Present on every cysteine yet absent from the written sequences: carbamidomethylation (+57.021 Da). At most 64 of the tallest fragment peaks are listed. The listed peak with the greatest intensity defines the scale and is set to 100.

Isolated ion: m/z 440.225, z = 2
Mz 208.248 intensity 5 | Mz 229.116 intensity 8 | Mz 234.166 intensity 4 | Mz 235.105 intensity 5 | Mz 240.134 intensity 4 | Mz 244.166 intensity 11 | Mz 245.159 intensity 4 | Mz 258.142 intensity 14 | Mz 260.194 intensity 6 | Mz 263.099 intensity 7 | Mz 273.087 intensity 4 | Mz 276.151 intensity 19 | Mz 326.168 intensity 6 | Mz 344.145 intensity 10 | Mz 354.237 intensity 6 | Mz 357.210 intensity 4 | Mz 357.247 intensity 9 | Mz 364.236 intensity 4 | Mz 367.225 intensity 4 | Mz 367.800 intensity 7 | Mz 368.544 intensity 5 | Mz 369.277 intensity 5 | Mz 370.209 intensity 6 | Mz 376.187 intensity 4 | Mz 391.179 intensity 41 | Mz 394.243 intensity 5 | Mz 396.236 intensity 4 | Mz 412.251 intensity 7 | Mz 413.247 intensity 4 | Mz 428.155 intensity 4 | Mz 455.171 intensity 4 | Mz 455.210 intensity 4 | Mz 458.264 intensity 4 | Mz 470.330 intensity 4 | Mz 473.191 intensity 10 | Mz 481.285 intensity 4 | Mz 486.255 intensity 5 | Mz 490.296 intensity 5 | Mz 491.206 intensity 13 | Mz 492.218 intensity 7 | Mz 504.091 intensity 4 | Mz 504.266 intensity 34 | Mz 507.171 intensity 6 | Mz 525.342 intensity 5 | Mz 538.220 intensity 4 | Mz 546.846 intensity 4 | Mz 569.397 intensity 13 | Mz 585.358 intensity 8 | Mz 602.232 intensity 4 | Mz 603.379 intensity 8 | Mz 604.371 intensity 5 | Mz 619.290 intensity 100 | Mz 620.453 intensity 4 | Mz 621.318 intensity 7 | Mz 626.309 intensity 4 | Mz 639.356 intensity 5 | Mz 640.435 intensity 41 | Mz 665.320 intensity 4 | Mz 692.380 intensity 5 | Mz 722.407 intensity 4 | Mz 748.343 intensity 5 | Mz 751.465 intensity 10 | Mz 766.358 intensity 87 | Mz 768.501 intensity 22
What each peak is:
276.151 y2 +EK
391.179 y3 +D
504.266 y4 +L
619.290 y5 +D
766.358 y6 +F
376.187 b3 +LFD
258.142 y2-H2O
486.255 y4-H2O
748.343 y6-H2O
229.116 int(DL)
235.105 int(FD-CO)
263.099 int(FD)
344.145 int(DLD)
Top candidate: LFDLDEK
Confidence in the match: firm, 99%
Chemical formula: C40H62N8O14
Intensity explained: 50%
Backbone bonds with an ion: 5 of 6
Taxon: Homo sapiens

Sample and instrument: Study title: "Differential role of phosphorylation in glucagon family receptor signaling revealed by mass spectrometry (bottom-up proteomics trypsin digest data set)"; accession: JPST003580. Sampled organism(s): Homo sapiens. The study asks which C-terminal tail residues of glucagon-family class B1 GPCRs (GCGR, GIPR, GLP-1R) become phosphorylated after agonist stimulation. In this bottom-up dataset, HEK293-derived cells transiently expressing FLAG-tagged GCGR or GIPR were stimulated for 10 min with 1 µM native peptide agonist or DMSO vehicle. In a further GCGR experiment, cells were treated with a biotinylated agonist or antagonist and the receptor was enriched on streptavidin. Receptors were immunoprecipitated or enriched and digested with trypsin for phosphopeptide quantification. Sample details: strain: FreeStyle 293-F; material: cells; treatment: vehicle (DMSO); time: 10 min. Digestion: trypsin.